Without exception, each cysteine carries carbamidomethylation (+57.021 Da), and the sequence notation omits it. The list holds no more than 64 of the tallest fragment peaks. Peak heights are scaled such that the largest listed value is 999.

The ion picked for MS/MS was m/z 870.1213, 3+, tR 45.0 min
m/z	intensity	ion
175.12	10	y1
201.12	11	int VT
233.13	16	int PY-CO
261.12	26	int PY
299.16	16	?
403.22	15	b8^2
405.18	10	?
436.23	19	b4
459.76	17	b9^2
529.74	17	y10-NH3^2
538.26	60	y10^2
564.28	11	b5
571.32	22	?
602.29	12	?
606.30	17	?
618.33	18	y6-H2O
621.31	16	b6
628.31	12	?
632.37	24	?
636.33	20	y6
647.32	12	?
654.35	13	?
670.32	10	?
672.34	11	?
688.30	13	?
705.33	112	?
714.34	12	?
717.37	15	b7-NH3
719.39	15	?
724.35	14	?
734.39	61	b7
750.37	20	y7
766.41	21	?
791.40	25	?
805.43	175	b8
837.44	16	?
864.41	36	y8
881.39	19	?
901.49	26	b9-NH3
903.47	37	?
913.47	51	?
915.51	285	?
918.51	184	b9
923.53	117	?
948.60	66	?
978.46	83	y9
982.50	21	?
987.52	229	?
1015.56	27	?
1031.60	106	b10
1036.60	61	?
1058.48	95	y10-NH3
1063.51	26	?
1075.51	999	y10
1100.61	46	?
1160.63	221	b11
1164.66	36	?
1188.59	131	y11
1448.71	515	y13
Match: GHLQQGLALLEPYLPNNNSSSVTR
Assignment confidence: secure
Modifications: none; Monoisotopic mass: 2607.3405 Da; Error: +0.6 ppm; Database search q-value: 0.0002; Residues the ladder does not order: G1-Q4, P12-Y13, S19-T23

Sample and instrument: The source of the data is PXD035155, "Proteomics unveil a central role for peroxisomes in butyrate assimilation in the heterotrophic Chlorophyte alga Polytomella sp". Sample from Polytomella sp. SAG 198.80. Sample conditions: strain: SAG 198.80; material: cells; medium: HBP medium with butyrate (1 gC/L); time: exponential growth phase. Enzyme: trypsin. The mass spectrometer was Q Exactive HF.